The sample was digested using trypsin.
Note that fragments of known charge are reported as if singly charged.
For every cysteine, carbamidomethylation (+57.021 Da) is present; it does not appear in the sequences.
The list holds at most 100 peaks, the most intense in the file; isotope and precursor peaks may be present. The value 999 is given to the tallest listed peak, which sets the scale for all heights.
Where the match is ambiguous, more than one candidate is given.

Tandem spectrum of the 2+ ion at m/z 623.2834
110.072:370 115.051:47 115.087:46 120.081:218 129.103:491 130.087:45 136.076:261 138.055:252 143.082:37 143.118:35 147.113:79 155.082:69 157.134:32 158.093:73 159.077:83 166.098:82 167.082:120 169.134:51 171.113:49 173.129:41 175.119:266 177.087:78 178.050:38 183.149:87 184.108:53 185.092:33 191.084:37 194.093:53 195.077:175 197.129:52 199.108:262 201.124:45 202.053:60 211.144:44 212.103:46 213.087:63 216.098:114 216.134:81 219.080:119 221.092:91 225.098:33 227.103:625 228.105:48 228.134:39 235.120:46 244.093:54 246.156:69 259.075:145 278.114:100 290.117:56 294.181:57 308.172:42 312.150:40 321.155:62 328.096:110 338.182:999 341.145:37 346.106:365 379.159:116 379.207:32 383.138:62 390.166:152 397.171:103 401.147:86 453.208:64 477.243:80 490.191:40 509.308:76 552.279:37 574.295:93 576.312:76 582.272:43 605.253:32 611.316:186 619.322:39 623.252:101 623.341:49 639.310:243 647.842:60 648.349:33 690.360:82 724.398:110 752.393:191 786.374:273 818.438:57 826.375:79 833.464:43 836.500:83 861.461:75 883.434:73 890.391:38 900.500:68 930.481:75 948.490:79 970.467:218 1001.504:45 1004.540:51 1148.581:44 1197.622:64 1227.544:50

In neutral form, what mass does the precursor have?
1244.552 Da, which is the difference m/z − 1.00728 multiplied by 2.

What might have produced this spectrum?
QM[Oxidation]SMLSVDYR (prob. 0.99)

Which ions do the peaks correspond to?
y1 at 175.119; y2 at 338.182; y3 at 453.208; y4 at 552.279; y5 at 639.310; y6 at 752.393; y7 at 883.434; y8 at 970.467; y1-NH3 at 158.093; y2-NH3 at 321.155; b2-CH4SO at 212.103; b2-NH3 at 259.075; b3-NH3 at 346.106; immonium Y at 136.076

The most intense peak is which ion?
m/z 338.182 is y2: the last 2 residues (YR), charge 1+.

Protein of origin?
Rho-associated protein kinase let-502 (LOC118273703, A0A9R0DTQ2, Spodoptera frugiperda), residues 731 to 740; it is shared, with other genes numbering 1.

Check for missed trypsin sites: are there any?
It has none.